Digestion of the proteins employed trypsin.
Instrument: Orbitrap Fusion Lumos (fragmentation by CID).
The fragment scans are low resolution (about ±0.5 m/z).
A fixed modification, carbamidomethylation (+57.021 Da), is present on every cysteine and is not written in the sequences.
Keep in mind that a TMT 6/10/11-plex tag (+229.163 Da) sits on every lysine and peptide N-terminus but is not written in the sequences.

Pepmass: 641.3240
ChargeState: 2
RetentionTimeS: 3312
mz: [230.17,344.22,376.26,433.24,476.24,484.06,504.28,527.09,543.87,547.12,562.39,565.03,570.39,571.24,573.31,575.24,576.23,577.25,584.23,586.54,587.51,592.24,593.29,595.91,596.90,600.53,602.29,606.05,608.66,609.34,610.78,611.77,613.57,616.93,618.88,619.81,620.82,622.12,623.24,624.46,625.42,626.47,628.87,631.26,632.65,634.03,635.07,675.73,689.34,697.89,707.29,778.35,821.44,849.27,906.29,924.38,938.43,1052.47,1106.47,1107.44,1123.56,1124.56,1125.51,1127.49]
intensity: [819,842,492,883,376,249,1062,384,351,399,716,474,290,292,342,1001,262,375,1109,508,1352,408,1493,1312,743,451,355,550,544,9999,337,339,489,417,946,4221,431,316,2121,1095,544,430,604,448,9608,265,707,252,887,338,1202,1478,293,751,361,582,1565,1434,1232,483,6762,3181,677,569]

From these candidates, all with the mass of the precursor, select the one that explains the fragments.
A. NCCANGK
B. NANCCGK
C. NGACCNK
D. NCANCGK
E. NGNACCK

NCANCGK, option D.

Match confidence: 99%
Annotation: 344.22 = b1; 376.26 = y1; 433.24 = y2; 476.24 = a2; 504.28 = b2; 575.24 = b3; 593.29 = y3; 632.65 = precursor-H2O++; 689.34 = b4; 707.29 = y4; 778.35 = y5; 849.27 = b5; 906.29 = b6; 938.43 = y6